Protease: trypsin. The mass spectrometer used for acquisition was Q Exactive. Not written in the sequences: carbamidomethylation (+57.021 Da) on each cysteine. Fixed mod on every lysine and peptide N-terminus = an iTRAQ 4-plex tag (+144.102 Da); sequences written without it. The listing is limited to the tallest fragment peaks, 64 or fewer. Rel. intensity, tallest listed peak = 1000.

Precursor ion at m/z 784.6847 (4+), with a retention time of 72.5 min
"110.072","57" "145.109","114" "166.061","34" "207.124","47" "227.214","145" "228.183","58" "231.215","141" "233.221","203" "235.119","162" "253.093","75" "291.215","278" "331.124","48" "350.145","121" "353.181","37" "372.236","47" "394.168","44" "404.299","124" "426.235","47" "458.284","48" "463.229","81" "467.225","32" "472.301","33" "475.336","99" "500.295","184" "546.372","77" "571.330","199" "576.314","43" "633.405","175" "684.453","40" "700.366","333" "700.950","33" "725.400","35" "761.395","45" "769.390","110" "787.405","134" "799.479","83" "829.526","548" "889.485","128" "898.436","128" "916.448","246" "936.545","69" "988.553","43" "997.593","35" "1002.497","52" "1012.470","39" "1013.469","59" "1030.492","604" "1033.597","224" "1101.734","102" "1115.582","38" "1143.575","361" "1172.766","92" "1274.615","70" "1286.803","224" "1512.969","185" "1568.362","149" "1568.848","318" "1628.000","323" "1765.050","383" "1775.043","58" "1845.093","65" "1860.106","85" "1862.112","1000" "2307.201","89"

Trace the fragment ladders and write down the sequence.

The precursor has m/z 784.6847 and charge 4+, which gives a neutral mass of 3134.710 Da.

y series, C-terminal end first, starting from the mass of water plus a proton (19.018):
y1 291.215: +272.197 = K(+144.10)
y2 404.299: +113.084 = L/I
y3 475.336: +71.037 = A
y4 546.372: +71.036 = A
y5 633.405: +87.033 = S
y7 829.526: +196.121 = possibly P + V (order not shown)
y9 1172.766: +343.240 = possibly A + K(+144.10) (order not shown)
y10 1286.803: +114.037 = N
y12 1512.969: +226.166 = a gap consistent with L/I + L/I
y13 1628.000: +115.031 = D
y14 1765.050: +137.050 = H
y15 1862.112: +97.062 = P
Going from the last y ion to the whole peptide (MH+): 1273.60 = residues not identified by this step

b series, N-terminal residue first, counted from a proton (1.007):
b2 372.236: +371.229 = possibly A + R, or L/I + N, or Q + V, after taking off the terminal +144.10 (order not shown)
b3 500.295: +128.059 = Q
b4 571.330: +71.035 = A
b6 787.405: +216.075 = possibly D + T, or E + S (order not shown)
b7 916.448: +129.043 = E
b8 1030.492: +114.044 = N
b9 1143.575: +113.083 = L/I
b10 1274.615: +131.040 = M
b ion 2307.201: +1032.586 = residues not identified by this step

Result: {371.229}QA{216.075}ENLMPHD{226.166}N{343.240}{196.121}SAALK, incomplete where a mass is shown. L is written for L/I.

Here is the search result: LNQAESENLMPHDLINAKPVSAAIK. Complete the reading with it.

371.229: [iTRAQ4plex]-LN, 371.229 by calculation
216.075: ES, 216.075 by calculation
226.166: LI, 226.168 by calculation
343.240: AK[iTRAQ4plex], 343.234 by calculation
196.121: PV, 196.121 by calculation
Total: 3134.712 Da calculated, 3134.710 Da from the precursor.

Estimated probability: 0.99
Ions assigned: 291.22 -> y1; 404.30 -> y2; 475.34 -> y3; 546.37 -> y4; 633.41 -> y5; 829.53 -> y7; 1172.77 -> y9; 1286.80 -> y10; 1512.97 -> y12; 1628.00 -> y13; 1765.05 -> y14; 1862.11 -> y15; 372.24 -> b2; 500.30 -> b3; 571.33 -> b4; 787.41 -> b6; 916.45 -> b7; 1030.49 -> b8; 1143.58 -> b9; 1274.62 -> b10; 2307.20 -> b18; 1845.09 -> y15-NH3; 769.39 -> b6-H2O; 898.44 -> b7-H2O; 1013.47 -> b8-NH3; 472.30 -> a3; 1002.50 -> a8; 1115.58 -> a9; 1568.36 -> parent++; 207.12 -> internal PH-CO; 235.12 -> internal PH; 253.09 -> internal HD; 331.12 -> internal SEN; 350.15 -> internal PHD; 426.24 -> internal PVSAA; 458.28 -> internal NAK; 463.23 -> internal PHDL; 576.31 -> internal PHDLI; 110.07 -> immonium H; 145.11 -> tag ion